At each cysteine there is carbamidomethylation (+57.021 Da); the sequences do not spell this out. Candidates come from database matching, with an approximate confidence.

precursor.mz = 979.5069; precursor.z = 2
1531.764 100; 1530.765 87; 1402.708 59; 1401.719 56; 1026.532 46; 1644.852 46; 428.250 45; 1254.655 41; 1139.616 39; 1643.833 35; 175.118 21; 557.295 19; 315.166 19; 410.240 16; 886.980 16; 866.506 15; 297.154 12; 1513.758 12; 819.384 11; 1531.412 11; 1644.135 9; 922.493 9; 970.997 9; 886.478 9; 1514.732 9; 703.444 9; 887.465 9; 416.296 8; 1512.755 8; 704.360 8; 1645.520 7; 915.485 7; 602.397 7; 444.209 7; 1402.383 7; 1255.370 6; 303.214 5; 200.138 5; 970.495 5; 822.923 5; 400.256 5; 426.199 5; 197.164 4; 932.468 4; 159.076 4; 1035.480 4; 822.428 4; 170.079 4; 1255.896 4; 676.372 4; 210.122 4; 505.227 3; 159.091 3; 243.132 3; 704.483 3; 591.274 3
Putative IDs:
1) DAKIEFDICYTSVLKR [0.99]
Monoisotopic mass: 1956.9979 Da; Mass error: +0.7 ppm; Intensity explained: 76%; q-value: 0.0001; Source protein: Phosphoglycerate mutase 2 (Pgam2, O70250); Protein's organism: Mus musculus; Precursor neutral mass: 1956.999 Da
Peak annotations:
- a2, 159.076
- y1, 175.118
- internal AK, 200.138
- internal IE, 243.132
- b3-H2O, 297.154
- y2, 303.214
- b3, 315.166
- a4, 400.256
- b4-H2O, 410.240
- y3, 416.296
- b4, 428.250
- internal IEFD, 505.227
- b5, 557.295
- y5, 602.397
- y6, 703.444
- b6, 704.360
- b7, 819.384
- y13++, 822.428
- y13++ isotope, 822.923
- y7, 866.506
- y14++, 886.478
- y14++ isotope, 886.980
- b8, 932.468
- prec-H2O++, 970.495
- prec-NH3++, 970.997
- y8, 1026.532
- y9, 1139.616
- y10, 1254.655
- y11, 1401.719
- y12-H2O, 1512.755
- y12-NH3, 1513.758
- y12, 1530.765
- y12 isotope, 1531.764
- y13, 1643.833

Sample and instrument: The biological source of the sample is Mus musculus. Sample conditions: material: tibialis anterior muscle (pooled); extract: diGly (K-ε-GG) ubiquitin remnant peptide enrichment. Proteolysis was carried out with trypsin. The mass spectrometer used was Orbitrap Fusion Lumos, with HCD as the fragmentation method.